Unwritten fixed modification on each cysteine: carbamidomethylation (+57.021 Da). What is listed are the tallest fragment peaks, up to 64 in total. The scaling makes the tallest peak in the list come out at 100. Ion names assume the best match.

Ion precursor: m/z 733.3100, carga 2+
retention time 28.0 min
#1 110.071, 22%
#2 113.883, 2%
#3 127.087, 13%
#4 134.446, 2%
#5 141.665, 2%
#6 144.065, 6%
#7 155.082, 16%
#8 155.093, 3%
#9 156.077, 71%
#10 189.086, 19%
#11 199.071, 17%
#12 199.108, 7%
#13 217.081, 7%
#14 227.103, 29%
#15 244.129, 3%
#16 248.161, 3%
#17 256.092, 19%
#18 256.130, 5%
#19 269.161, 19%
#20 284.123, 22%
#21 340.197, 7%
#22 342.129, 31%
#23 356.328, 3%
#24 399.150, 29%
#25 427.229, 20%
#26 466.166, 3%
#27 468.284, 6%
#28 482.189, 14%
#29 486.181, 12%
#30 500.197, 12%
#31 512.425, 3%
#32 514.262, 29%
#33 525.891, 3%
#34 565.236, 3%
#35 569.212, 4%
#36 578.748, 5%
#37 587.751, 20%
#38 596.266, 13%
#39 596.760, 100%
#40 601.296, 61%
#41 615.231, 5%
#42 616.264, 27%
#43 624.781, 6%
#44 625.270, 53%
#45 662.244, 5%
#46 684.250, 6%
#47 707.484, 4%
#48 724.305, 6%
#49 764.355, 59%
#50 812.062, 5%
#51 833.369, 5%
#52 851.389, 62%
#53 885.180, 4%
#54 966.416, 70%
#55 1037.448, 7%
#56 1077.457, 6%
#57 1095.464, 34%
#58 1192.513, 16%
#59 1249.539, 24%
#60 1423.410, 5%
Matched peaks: 156.077 y1 +H, 269.161 y2 +I, 340.197 y3 +A, 427.229 y4 +S, 514.262 y5 +S, 601.296 y6 +S, 764.355 y7 +Y, 851.389 y8 +S, 966.416 y9 +D, 1095.464 y10 +E, 1192.513 y11 +P, 596.760 y11^2, 1249.539 y12 +G, 625.270 y12^2, 217.081 b2 +DT, 500.197 b5 +GPE, 615.231 b6 +D, 1077.457 y10-18, 587.751 y11-18^2, 616.264 y12-18^2, 199.071 b2-18, 256.092 b3-18, 482.189 b5-18, 684.250 b7-18, 189.086 a2, 724.305 p-18^2, 127.087 int GP-28, 155.082 int GP, 199.108 int PE-28, 227.103 int PE, 256.130 int TGP, 284.123 int GPE, 342.129 int PED, 399.150 int GPED, 110.071 Imm-H
Call: DTGPEDSYSSSAIH (confidence 0.99)
Mods: none
Mass error: +3.4 ppm
Bonds covered: 12 of 13
Protein: FERM domain-containing protein 6 (FRMD6, Q96NE9)
Position in protein: 405-418
Order not shown by the fragments: D1-T2

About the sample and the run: Organism of origin: Homo sapiens. MS/MS fragmentation: HCD.